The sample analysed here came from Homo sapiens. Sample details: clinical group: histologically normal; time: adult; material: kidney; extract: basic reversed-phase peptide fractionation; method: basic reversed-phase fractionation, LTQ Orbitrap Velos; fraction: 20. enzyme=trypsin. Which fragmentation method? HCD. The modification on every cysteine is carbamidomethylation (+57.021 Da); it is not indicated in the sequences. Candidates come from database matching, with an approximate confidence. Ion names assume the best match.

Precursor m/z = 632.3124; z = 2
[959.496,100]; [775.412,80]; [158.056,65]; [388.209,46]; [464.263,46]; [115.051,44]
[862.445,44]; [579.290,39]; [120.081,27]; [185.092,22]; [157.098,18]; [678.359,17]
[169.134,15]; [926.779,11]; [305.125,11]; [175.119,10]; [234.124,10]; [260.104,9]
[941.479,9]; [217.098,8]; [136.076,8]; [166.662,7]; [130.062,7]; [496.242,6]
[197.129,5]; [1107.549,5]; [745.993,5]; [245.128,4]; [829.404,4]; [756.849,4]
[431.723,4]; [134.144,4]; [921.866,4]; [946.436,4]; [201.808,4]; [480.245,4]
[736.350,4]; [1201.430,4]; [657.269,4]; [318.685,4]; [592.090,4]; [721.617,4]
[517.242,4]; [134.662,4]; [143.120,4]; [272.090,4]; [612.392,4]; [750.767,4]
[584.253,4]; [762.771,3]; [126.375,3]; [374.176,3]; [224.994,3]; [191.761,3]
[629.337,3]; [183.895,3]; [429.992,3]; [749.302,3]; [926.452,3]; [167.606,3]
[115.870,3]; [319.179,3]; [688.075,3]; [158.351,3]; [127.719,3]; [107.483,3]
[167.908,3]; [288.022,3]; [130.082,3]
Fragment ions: 175.119 y1 +R, 464.263 y4 +AAF, 579.290 y5 +D, 678.359 y6 +V, 775.412 y7 +P, 388.209 y7 2+, 862.445 y8 +S, 431.723 y8 2+, 959.496 y9 +P, 158.056 b1 +[+43.0058]-N, 305.125 b2 +F, 941.479 y9-H2O, 130.062 a1, 157.098 int(PS-CO), 169.134 int(PV-CO), 185.092 int(PS), 197.129 int(PV), 245.128 int(FP), 496.242 int(PSPVD), 120.081 immonium F
Match: [+43.0058]-NFPSPVDAAFR
Confidence: almost certain, 99%
Modifications: carbamylation on the N-terminus | Monoisotopic mass: 1262.6044 Da | Share of listed intensity explained: 70% | Backbone bonds with an ion: 8 of 10